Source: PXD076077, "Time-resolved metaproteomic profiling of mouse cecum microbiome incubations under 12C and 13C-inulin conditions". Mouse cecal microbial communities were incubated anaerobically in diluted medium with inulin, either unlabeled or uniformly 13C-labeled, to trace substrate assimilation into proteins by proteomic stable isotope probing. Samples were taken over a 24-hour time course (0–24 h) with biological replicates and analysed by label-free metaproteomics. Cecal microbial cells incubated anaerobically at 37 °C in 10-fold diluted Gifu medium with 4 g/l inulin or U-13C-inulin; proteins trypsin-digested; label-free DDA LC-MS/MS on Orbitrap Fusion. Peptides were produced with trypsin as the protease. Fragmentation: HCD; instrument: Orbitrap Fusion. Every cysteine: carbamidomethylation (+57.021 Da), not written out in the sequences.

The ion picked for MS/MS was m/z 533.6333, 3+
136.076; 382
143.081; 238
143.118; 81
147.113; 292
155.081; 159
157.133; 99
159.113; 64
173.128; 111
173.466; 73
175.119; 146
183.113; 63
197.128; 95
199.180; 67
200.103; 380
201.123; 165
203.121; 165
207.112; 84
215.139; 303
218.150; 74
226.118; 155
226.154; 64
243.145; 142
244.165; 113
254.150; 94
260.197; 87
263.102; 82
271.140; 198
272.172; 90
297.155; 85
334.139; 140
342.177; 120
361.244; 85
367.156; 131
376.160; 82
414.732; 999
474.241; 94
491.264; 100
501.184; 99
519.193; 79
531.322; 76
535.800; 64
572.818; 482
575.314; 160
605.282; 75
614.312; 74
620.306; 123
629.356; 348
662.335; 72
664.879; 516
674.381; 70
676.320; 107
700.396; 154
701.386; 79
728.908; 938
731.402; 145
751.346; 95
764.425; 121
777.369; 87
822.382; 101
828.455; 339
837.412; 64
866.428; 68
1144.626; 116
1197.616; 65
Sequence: AAGAAIGSSRPVAETLK
Confidence in the match: 99%
Lower-ranked matches: nothing close
Chemical formula: C68H119N21O23; Calculated monoisotopic mass: 1597.8788 Da; Error: -0.4 ppm; Matched intensity: 40%; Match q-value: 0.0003; Order taken from the database: G7-E14
Explained peaks:
b2	143.081
y1	147.113
b3	200.103
a4	243.145
y2	260.197
b4	271.140
b5	342.177
y3	361.244
y10-NH3 2+	535.800
y11 2+	572.818
y12 2+	629.356
y13 2+	664.879
y14 2+	700.396
y15 2+	728.908
y16 2+	764.425
y11	1144.626